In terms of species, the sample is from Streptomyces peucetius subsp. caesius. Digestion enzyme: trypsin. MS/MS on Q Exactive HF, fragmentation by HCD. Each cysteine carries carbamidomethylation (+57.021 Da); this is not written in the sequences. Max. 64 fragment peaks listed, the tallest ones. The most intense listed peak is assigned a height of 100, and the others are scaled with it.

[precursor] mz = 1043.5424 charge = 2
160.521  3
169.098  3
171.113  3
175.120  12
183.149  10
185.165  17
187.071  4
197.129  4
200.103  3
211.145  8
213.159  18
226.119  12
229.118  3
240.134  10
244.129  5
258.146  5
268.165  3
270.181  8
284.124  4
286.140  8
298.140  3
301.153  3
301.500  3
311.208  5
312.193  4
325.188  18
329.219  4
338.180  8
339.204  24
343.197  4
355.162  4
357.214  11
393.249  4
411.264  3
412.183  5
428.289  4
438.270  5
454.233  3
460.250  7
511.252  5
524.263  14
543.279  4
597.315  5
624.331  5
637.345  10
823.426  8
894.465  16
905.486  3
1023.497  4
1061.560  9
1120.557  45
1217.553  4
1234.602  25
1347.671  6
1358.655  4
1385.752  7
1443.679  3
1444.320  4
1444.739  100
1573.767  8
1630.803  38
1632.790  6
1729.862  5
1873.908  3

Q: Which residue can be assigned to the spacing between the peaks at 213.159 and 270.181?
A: The gap equals 57.022 and corresponds to glycine (G), which has a residue mass of 57.021.

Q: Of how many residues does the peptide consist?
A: Number of residues: 18.

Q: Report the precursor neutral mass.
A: That works out to 2085.070 Da: (m/z − 1.00728) × 2.

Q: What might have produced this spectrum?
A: VLGSVGEPINPEAWIWYR - secure, 99%

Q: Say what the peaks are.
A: y1 175.120, y2 338.180, y3 524.263, y4 637.345, y5 823.426, y6 894.465, y7 1023.497, y8 1120.557, y9 1234.602, y10 1347.671, y11 1444.739, y12 1573.767, y13 1630.803, y14 1729.862, y16 1873.908, b2 213.159, b3 270.181, b4 357.214, y9-17 1217.553, b4-18 339.204, b5-18 438.270, b7-18 624.331, a2 185.165, a4 329.219, int LG 171.113, int PI-28 183.149, int GE 187.071, int PI 211.145, int GSV-18 226.119, int LGS-18 240.134, int GSV 244.129, int LGS 258.146, int GEP 284.124, int VGE 286.140, int PEA 298.140, int GSVG 301.153, int PIN 325.188, int NPEA 412.183, int EPIN 454.233